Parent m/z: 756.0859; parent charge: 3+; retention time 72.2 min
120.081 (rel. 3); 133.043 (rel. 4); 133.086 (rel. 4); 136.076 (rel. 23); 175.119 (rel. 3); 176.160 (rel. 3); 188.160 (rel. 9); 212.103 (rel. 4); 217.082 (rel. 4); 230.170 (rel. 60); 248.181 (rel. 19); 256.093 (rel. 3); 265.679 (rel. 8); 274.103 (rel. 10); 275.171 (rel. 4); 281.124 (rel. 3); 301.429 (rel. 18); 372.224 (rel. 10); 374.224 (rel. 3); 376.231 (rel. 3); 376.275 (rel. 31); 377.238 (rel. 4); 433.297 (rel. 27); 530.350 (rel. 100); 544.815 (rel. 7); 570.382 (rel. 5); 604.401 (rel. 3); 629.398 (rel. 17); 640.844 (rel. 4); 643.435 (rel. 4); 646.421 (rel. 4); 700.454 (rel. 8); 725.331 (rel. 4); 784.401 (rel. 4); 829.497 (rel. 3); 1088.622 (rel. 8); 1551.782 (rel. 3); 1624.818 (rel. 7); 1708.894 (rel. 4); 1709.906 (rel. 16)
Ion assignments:
y1+ +K[TMT6plex] 376.275
y2+ +G 433.297
y3+ +P 530.350
y3++ 265.679
y4+ +L 643.435
y5+ +G 700.454
y6+ +E 829.497
b1+ +[TMT6plex]-F 377.238
b3+ +LR 646.421
b3-NH3+ 629.398
internal PN 212.103
internal SE 217.082
internal SEG-H2O 256.093
internal SEG 274.103
imm(F) 120.081
imm(C(cam)) 133.043
imm(Y) 136.076
tag ion 230.170
Sequence: [TMT6plex]-FLRPNC[Carbamidomethyl]VYASEGLPGK[TMT6plex]
How sure: 99%
Mods: a TMT 6/10/11-plex tag on the N-terminus, carbamidomethylation on C6 and a TMT 6/10/11-plex tag on K16; Chemical formula: C97[13C]8H166N24[15N]2O27S; Theoretical neutral mass: 2265.2346 Da; Precursor mass error: +0.6 ppm; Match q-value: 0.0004; Measured neutral mass: 2265.236 Da

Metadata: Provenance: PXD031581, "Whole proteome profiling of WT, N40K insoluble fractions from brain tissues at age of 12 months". Organism(s): Mus musculus. Experimental condition: run type: fraction series; material: hippocampus; time: 12 months of age; extract: RIPA-insoluble fraction (8 M urea, 2% SDS); tmt mix: wild type and N40K transgenic; fraction: 29. The proteins had been digested by trypsin. The measurements used Q Exactive HF as the mass spectrometer and HCD for fragmentation.